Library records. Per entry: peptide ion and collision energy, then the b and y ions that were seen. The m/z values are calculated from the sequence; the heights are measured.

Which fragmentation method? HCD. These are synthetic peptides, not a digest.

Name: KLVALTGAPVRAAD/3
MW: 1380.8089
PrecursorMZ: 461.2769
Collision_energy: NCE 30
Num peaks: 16
134.045 6 y1
313.715 1 b6++
314.674 80 y6++
341.255 2 b3
350.193 2 y7++
412.292 14 b4
432.220 9 y4
525.376 15 b5
531.289 17 y5
626.424 3 b6
628.341 100 y6
683.445 31 b7
699.378 5 y7
754.482 8 b8
756.400 14 y8
857.448 1 y9

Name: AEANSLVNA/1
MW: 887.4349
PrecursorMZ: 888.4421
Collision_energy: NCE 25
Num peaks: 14
201.087 11 b2
204.098 11 y2
272.124 11 b3
303.166 10 y3
386.167 20 b4
416.250 10 y4
473.199 33 b5
503.282 11 y5
586.283 100 b6
617.325 7 y6
685.352 94 b7
688.362 10 y7
799.394 22 b8
817.405 2 y8

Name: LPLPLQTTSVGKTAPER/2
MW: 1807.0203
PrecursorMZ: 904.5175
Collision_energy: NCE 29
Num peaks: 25
175.119 5 y1
211.144 22 b2
324.228 8 b3
401.214 7 y3
421.281 4 b4
472.251 4 y4
523.285 2 y10++
534.365 2 b5
573.299 6 y5
637.839 5 y12++
662.424 4 b6
694.381 3 y13++
701.394 2 y6
742.907 100 y14++
758.416 14 y7
763.471 1 b7
799.449 12 y15++
847.975 15 y16++
857.484 4 y8
944.516 7 y9
1045.564 9 y10
1146.611 18 y11
1274.670 10 y12
1484.807 25 y14
1597.891 8 y15

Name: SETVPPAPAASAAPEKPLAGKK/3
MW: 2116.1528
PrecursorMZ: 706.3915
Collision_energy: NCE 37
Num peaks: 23
147.113 19 y1
217.082 64 b2
275.208 5 y2
318.130 48 b3
332.229 8 y3
403.266 11 y4
484.300 11 y9++
613.403 40 y6
718.417 31 y15++
741.498 14 y7
753.936 7 y16++
801.412 4 b17++
802.462 14 y17++
850.988 100 y18++
870.541 4 y8
967.594 39 y9
1038.631 12 y10
1109.668 5 y11
1196.700 10 y12
1267.737 4 y13
1338.774 4 y14
1435.827 16 y15
1506.864 4 y16

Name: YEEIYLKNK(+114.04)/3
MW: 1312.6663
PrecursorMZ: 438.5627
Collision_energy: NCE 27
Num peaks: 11
261.156 26 y1
293.113 100 b2
375.199 23 y2
390.224 15 y5++
422.156 63 b3
503.294 46 y3
535.240 37 b4
616.378 41 y4
698.303 13 b5
779.441 60 y5
892.525 10 y6

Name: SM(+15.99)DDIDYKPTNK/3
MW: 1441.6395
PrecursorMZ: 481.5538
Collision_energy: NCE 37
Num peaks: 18
147.113 10 y1
230.132 6 y4++
235.075 14 b2
261.156 27 y2
294.179 3 y5++
350.102 5 b3
362.203 16 y3
375.711 9 y6++
433.224 4 y7++
459.256 100 y4
465.129 10 b4
489.766 4 y8++
547.280 1 y9++
587.351 9 y5
604.793 2 y10++
750.414 6 y6
865.441 9 y7
978.525 1 y8

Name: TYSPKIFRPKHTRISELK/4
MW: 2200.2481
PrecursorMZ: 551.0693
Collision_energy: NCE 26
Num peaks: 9
147.113 12 y1
260.197 20 y2
265.118 16 b2
352.150 4 b3
617.376 32 y15+++
646.386 100 y16+++
648.027 28 b16+++
685.721 12 b17+++
700.741 8 y17+++